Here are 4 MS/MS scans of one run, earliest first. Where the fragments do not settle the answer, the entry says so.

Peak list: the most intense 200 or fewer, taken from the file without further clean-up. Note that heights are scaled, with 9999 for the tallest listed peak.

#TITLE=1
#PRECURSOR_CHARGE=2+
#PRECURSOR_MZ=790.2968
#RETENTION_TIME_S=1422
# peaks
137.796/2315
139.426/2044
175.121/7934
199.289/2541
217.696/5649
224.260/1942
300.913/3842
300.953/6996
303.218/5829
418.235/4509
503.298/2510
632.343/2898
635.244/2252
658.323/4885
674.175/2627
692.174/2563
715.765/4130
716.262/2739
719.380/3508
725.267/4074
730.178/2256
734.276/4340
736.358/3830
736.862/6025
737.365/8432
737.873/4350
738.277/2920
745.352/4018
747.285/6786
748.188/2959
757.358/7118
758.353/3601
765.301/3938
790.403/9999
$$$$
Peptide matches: no reliable match

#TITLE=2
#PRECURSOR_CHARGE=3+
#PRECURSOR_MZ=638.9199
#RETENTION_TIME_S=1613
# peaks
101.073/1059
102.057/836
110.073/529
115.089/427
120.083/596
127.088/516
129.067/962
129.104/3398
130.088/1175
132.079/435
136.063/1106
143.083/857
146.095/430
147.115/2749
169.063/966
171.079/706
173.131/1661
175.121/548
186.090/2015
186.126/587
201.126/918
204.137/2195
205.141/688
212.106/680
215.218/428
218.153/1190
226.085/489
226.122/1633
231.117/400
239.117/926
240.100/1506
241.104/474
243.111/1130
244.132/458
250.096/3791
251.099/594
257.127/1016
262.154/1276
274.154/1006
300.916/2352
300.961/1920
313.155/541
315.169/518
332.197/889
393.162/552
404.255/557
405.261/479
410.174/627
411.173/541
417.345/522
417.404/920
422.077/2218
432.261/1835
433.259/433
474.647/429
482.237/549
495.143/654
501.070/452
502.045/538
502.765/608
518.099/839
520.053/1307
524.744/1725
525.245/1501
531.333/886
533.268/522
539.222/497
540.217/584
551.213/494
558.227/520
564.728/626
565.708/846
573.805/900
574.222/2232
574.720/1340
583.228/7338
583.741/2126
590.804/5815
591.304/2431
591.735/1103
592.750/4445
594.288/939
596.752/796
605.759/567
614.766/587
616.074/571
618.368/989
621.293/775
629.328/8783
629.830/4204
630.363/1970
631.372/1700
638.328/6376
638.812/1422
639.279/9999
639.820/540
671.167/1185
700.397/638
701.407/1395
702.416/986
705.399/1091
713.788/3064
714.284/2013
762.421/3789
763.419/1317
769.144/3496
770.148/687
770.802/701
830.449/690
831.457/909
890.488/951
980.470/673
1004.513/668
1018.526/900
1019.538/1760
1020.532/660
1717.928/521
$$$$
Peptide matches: unidentified

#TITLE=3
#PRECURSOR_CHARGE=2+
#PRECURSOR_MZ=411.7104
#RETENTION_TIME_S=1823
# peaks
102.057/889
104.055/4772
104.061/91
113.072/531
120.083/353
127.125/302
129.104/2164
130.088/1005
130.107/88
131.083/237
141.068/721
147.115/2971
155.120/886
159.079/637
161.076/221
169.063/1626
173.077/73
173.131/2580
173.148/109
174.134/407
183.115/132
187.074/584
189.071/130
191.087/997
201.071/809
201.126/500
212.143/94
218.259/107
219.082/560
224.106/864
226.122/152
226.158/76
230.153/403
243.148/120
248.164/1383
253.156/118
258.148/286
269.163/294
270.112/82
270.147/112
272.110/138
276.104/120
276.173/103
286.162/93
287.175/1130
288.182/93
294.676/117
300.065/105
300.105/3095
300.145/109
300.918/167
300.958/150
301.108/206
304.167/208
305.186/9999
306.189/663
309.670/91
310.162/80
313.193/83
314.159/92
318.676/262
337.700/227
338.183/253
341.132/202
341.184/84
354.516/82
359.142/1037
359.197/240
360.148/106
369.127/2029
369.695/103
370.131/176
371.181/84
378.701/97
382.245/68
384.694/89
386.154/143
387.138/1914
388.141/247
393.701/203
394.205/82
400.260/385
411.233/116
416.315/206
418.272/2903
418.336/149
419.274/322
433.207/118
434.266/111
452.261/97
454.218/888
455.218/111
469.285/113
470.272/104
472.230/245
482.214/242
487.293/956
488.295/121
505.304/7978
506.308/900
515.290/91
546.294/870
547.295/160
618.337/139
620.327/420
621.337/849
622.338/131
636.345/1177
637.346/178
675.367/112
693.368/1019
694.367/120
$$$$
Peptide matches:
1. EGMSIGTK	0.98
Assigned peaks: y1 at 147.115; y2 at 248.164; y3 at 305.186; y4 at 418.272; y5 at 505.304; y5²⁺ at 253.156; y6 at 636.345; y6²⁺ at 318.676; y7 at 693.368; b2 at 187.074; y1-H2O at 129.104; y1-NH3 at 130.088; y2-H2O at 230.153; y3-H2O at 287.175; y4-H2O at 400.260; y4-NH3²⁺ at 201.126; y5-H2O at 487.293; y6-H2O at 618.337; y6-H2O²⁺ at 309.670; y6-NH3²⁺ at 310.162; y7-H2O²⁺ at 338.183; b2-H2O at 169.063; b3-H2O at 300.105; b4-H2O at 387.138; a1 at 102.057; a2 at 159.079; int(GM-CO) at 161.076; int(GM) at 189.071; int(MS-CO) at 191.087; int(MS-H2O) at 201.071; int(MS) at 219.082; int(SIG) at 258.148; int(GMS) at 276.104; int(SIGT) at 359.197; immonium M at 104.055; y1-H2O isotope at 130.107; y3 isotope at 306.189; b4-H2O isotope at 388.141; y4 isotope at 419.274; y5-H2O isotope at 488.295; y5 isotope at 506.308; y6 isotope at 637.346; y7 isotope at 694.367

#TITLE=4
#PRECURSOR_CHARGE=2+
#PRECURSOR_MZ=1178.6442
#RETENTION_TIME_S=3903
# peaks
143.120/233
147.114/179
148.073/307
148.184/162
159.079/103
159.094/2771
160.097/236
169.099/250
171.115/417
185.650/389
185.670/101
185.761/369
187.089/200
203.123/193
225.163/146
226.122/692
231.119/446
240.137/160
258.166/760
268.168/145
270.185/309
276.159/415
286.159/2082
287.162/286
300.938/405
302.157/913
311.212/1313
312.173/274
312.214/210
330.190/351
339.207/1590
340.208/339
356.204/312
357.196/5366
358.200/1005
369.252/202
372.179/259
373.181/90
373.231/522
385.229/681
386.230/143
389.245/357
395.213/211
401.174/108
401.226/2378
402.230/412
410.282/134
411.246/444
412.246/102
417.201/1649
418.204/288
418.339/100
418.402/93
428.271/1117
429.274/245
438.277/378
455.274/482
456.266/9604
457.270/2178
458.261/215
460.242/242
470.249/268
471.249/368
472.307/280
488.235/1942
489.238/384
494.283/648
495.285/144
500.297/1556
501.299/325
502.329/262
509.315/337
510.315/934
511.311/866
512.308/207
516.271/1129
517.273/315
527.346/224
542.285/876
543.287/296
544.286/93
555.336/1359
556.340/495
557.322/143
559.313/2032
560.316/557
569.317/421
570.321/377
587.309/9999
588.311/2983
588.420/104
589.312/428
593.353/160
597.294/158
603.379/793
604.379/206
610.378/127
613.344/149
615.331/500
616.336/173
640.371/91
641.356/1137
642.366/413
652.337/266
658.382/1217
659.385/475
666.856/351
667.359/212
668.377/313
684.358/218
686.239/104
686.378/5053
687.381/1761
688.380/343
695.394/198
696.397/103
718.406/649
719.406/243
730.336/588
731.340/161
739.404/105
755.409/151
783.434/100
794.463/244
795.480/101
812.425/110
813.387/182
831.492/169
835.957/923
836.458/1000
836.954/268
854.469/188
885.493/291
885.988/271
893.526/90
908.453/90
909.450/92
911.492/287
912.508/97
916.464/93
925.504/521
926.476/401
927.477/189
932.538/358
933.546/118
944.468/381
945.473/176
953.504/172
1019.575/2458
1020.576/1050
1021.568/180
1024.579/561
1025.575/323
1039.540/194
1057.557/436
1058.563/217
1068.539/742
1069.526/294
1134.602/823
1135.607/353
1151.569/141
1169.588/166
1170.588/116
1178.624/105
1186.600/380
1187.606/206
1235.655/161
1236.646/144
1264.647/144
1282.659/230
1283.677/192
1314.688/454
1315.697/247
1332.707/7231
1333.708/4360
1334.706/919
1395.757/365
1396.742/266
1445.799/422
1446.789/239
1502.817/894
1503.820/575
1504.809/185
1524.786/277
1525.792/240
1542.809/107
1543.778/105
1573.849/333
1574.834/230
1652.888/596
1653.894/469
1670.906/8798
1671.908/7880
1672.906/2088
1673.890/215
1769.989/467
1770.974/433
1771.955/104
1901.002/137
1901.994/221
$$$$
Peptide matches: none found

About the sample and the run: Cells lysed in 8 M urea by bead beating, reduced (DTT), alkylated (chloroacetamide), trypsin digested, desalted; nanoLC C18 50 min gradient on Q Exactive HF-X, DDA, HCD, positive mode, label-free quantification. The sample: material: bacterial cells; medium: meat simulation medium; time: exponential growth phase. Peptides were produced with trypsin as the protease. The measurements used Q Exactive HF-X as the mass spectrometer and HCD for fragmentation.